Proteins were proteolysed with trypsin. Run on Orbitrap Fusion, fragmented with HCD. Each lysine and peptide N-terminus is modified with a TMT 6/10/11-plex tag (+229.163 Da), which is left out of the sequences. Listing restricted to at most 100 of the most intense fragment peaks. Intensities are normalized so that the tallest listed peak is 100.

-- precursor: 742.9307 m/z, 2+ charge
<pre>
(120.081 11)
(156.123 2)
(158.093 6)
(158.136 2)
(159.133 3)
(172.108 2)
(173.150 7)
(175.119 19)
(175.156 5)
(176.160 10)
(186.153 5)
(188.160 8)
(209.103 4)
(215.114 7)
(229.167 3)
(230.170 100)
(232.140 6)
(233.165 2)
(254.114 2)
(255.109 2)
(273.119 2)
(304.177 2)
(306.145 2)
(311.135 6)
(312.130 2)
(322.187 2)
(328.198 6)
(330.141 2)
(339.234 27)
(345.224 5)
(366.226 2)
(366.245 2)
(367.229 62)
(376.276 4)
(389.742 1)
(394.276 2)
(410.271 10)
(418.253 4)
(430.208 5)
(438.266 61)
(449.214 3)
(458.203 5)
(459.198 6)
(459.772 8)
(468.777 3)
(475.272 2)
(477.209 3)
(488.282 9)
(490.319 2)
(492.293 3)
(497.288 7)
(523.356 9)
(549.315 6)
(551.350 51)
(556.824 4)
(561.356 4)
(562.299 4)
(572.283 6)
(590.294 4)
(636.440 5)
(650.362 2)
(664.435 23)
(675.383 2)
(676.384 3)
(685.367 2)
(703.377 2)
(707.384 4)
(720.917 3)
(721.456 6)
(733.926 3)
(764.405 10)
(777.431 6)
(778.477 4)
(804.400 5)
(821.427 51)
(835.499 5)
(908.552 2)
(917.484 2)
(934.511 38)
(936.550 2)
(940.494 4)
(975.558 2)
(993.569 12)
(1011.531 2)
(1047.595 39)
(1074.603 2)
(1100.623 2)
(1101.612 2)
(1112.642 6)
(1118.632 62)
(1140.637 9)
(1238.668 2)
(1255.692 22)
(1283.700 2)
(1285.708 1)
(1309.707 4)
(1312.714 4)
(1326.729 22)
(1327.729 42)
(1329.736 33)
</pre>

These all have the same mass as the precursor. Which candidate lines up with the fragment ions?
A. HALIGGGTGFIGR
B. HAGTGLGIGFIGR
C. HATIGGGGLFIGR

A
Looking at matched b and y ions, we get 26 for A, 14 for B and 11 for C.

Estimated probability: 99%
Fragment matches: 120.081 -> imm F | 158.093 -> y1-NH3 | 175.119 -> y1 | 215.114 -> y2-NH3 | 230.170 -> intact tag | 232.140 -> y2 | 273.119 -> internal GGGT | 306.145 -> internal TGF | 328.198 -> y3-NH3 | 339.234 -> a1 | 345.224 -> y3 | 367.229 -> b1 | 389.742 -> b6(2+) | 410.271 -> a2 | 418.253 -> b7(2+) | 438.266 -> b2 | 459.772 -> b8-H2O(2+) | 468.777 -> b8(2+) | 488.282 -> b9-H2O(2+) | 492.293 -> y4 | 497.288 -> b9(2+) | 523.356 -> a3 | 549.315 -> y5 | 551.350 -> b3 | 636.440 -> a4 | 650.362 -> y6 | 664.435 -> b4 | 707.384 -> y7 | 721.456 -> b5 | 733.926 -> p-H2O(2+) | 764.405 -> y8 | 778.477 -> b6 | 804.400 -> y9-NH3 | 821.427 -> y9 | 835.499 -> b7 | 908.552 -> a8 | 917.484 -> y10-NH3 | 934.511 -> y10 | 936.550 -> b8 | 975.558 -> b9-H2O | 993.569 -> b9 | 1047.595 -> y11 | 1100.623 -> y12-H2O | 1101.612 -> y12-NH3 | 1112.642 -> a10 | 1118.632 -> y12 | 1140.637 -> b10